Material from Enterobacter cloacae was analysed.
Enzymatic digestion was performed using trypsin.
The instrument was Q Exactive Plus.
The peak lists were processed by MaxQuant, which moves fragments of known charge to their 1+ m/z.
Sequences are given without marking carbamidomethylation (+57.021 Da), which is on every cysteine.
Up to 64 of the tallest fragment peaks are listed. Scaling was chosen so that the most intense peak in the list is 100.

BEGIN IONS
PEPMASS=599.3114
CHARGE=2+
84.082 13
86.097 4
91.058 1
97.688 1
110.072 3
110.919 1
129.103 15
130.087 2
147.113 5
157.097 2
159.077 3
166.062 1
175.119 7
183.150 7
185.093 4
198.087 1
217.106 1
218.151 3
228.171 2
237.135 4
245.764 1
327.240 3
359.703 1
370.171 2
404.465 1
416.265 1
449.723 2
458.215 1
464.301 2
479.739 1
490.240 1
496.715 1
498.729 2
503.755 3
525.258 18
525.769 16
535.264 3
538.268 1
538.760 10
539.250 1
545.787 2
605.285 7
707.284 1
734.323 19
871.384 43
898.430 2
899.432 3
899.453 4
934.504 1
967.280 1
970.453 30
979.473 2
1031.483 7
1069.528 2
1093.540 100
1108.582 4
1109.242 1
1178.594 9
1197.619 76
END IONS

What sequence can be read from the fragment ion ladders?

The precursor sits at m/z 599.3114 with charge 2+, so the neutral mass is 1196.608 Da.

y ions in order from the C-terminus, measured from water plus a proton (19.018):
y1 175.119: +156.101 = R
y(n) 605.285: +430.166 = unidentified residues
y(n) 734.323: +129.038 = E
y(n) 871.384: +137.061 = H
y(n) 970.453: +99.069 = V
y(n) 1069.528: +99.075 = V
Difference between MH+ and the last y ion: 128.09 = K

b-ion series, N-terminus onward, starting at 1.007 (a proton):
b2 228.171: +227.164 = a gap that fits K + V (order open)
b3 327.240: +99.069 = V
b4 464.301: +137.061 = H

The steps fix KVVHE[gap 430.166]R, where a mass stands for residues that they leave open.

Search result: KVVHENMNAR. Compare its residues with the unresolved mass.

430.166 Da is NMNA, whose residues add up to 430.163.
Peptide mass: 1196.608 Da (calculated).

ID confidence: 99%
Peak labels: 84.08 is immonium K-NH3; 110.07 is immonium H; 175.12 is y1; 228.17 is b2; 327.24 is b3; 464.30 is b4; 535.26 is y9^2+; 605.29 is y5; 734.32 is y6; 871.38 is y7; 970.45 is y8; 1069.53 is y9; 1197.62 is p